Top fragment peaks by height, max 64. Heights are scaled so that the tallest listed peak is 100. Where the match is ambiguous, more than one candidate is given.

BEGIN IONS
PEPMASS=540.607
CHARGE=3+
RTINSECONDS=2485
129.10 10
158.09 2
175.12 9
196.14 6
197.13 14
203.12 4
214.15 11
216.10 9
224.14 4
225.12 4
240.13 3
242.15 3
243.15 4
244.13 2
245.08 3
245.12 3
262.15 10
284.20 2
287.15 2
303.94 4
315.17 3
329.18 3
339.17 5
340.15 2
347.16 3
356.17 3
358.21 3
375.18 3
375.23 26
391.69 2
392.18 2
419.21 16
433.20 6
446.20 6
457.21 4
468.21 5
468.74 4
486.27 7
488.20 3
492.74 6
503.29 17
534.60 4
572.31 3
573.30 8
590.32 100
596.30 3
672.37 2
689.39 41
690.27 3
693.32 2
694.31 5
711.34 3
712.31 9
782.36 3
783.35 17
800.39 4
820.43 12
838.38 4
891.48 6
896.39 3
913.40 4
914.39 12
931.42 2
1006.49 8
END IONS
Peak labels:
- y1 +R, 175.12
- y2 +S, 262.15
- y3 +L, 375.23
- y4 +Q, 503.29
- y5 +S, 590.32
- y6 +V, 689.39
- y7 +M, 820.43
- y8 +A, 891.48
- y9 +D, 1006.49
- b2 +QL, 242.15
- b8, 931.42
- y1-NH3, 158.09
- y2-NH3, 245.12
- y3-NH3, 358.21
- y4-H2O++, 243.15
- y5-H2O, 572.31
- y5-NH3, 573.30
- y5-NH3++, 287.15
- y6-NH3, 672.37
- b2-H2O, 224.14
- b2-NH3, 225.12
- b3-H2O, 339.17
- b3-NH3, 340.15
- b4-H2O, 468.21
- b5-H2O, 596.30
- b6-NH3, 712.31
- b6-H2O++, 356.17
- b7-H2O, 782.36
- b7-NH3, 783.35
- b7-H2O++, 391.69
- b8-H2O, 913.40
- b8-NH3, 914.39
- b8-H2O++, 457.21
- a2, 214.15
- a3, 329.18
- precursor-H2O+++, 534.60
- SQ internal, 216.10
- KD internal, 244.13
- DE internal, 245.08
- KDA internal, 315.17
- KDAM internal, 446.20
Call: QLDEKDAMVSQLSR
Probability correct: 99%
Not ruled out: none found
PTMs: none | Monoisotopic mass: 1618.7985 Da | Bonds covered: 10 of 13 | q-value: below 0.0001 | From protein: Myosin-4 (Myh4, Q5SX39) | Position in protein: 1294-1307 | Neutral mass: 1618.799 Da

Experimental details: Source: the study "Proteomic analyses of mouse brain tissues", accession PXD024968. The biological source of the sample is Mus musculus. Proteins were cut into peptides with trypsin. The instrument in this experiment was Q Exactive HF; ions were fragmented by HCD.